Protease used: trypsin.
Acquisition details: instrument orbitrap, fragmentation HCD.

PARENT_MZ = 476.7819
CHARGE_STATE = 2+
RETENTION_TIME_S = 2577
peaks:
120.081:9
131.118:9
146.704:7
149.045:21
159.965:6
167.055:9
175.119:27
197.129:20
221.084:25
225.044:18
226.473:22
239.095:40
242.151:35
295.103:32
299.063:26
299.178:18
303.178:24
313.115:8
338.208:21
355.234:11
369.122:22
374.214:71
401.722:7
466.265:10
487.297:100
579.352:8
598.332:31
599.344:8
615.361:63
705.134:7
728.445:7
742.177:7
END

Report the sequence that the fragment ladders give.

Given a precursor m/z of 476.7819 and a charge of 2+, the neutral mass equals 951.549 Da.

Take water plus a proton (19.018) as the start and read the y series from the C-terminus:
y1 175.119: +156.101 = R
y2 303.178: +128.059 = Q
y3 374.214: +71.036 = A
y4 487.297: +113.083 = L/I
y5 615.361: +128.064 = Q
y6 728.445: +113.084 = L/I
Whole peptide (MH+) minus the last y ion: 224.11 = a stretch that the mass alone does not identify

b series, N-terminal residue first, counted from a proton (1.007):
b(n) 338.208: +337.201 = a stretch that the mass alone does not identify
b(n) 466.265: +128.057 = Q
b(n) 579.352: +113.087 = L/I
From the last b ion to the whole peptide (MH+ - H2O): 355.19 = a stretch that the mass alone does not identify

So far the sequence reads [gap 224.11]LQLAQR, with masses in place of the unread parts. Any L could be I.

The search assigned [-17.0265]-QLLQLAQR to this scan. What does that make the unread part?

[-17.0265]-QL accounts for the 224.11 gap (calc. 224.116).
Peptide mass: 951.550 Da (calculated).

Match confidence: 99%
Fragment matches:
y_1 +R: 175.119
y_2 +Q: 303.178
y_3 +A: 374.214
y_4 +L: 487.297
y_5 +Q: 615.361
y_6 +L: 728.445
b_3 +[-17.0265]-QLL: 338.208
b_4 +Q: 466.265
b_5 +L: 579.352
y_5-NH3: 598.332
a_2: 197.129
internal LQ: 242.151
internal LLQ: 355.234